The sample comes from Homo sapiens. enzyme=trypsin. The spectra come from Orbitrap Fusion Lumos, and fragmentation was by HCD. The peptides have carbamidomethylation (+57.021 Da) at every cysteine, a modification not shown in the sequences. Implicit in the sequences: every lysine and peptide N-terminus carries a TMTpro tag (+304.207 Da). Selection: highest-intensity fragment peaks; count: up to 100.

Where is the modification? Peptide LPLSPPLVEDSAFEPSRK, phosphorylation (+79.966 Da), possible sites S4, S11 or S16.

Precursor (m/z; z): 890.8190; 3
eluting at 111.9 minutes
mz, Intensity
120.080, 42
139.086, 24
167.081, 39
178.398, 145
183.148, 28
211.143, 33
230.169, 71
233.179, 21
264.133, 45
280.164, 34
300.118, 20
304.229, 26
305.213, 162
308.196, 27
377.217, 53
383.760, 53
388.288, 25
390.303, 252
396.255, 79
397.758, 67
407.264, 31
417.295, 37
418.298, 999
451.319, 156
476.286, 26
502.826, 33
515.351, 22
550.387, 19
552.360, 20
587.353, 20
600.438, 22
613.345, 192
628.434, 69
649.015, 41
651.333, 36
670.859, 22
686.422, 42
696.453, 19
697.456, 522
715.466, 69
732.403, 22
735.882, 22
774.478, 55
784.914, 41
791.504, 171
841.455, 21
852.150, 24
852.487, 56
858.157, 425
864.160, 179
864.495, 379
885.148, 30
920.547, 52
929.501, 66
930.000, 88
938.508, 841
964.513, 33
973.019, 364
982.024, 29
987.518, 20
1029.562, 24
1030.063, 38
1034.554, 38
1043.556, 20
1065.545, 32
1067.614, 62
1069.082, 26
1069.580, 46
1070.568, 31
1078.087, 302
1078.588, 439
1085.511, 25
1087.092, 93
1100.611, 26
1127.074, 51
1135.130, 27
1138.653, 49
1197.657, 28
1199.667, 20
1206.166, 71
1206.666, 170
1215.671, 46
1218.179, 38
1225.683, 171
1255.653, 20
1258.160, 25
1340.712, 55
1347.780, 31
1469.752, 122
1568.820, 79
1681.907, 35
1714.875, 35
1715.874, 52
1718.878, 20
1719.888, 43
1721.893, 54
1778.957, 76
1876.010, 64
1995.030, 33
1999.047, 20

The site is S4, that is, LPLS(ph)PPLVEDSAFEPSRK. A fit to y8(2+) at 613.345, y14(2+) at 938.508 and y8 at 1225.683 is obtained with S4 and not with S11. The ions y8(2+) at 613.345, y4 at 791.504 and y14(2+) at 938.508 fit S4 and not S16.

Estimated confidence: 99%
Peak annotations:
| m/z | ion |
|---|---|
| 120.080 | Imm-F |
| 183.148 | int(PL-CO) |
| 211.143 | int(PL) |
| 305.213 | cleaved tag |
| 308.196 | int(PPL) |
| 390.303 | a1 |
| 396.255 | y4(2+) |
| 407.264 | int(PPLV) |
| 418.298 | b1 |
| 451.319 | y1 |
| 515.351 | b2 |
| 600.438 | a3 |
| 613.345 | y8(2+) |
| 628.434 | b3 |
| 651.333 | int(PPLVED) |
| 670.859 | y9(2+) |
| 697.456 | b4-H3PO4 |
| 774.478 | y4-NH3 |
| 784.914 | y11(2+) |
| 791.504 | y4 |
| 841.455 | y12(2+) |
| 858.157 | prec-H3PO4(3+) |
| 885.148 | prec-NH3(3+) |
| 920.547 | y5 |
| 929.501 | y14-H2O(2+) |
| 930.000 | y14-NH3(2+) |
| 938.508 | y14(2+) |
| 973.019 | y15-H3PO4(2+) |
| 1029.562 | y16-H3PO4(2+) |
| 1030.063 | y16-H3PO4(2+)+i |
| 1067.614 | y6 |
| 1078.087 | y17-H3PO4(2+) |
| 1078.588 | y17-H3PO4(2+)+i |
| 1127.074 | y17(2+) |
| 1138.653 | y7 |
| 1225.683 | y8 |
| 1340.712 | y9 |
| 1347.780 | b10-H3PO4 |
| 1469.752 | y10 |
| 1568.820 | y11 |
| 1681.907 | y12 |
| 1778.957 | y13 |
| 1876.010 | y14 |